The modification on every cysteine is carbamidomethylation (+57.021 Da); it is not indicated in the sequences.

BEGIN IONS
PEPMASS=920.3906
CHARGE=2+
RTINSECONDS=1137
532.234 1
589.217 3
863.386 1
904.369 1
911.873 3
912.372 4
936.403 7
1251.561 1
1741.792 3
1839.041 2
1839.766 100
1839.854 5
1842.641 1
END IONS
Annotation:
ion	m/z
y4	589.22
y7	936.40
b6	532.23
b9	904.37
b12	1251.56
p-NH3 2+	911.87
p	1839.77
p-NH3 2+ isotope	912.37
Proposed peptides:
#1 NSATSADEQPHIGNY(ph)R, 60%

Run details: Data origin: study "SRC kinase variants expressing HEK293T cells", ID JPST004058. The sample was taken from Homo sapiens. Proteins were digested with trypsin.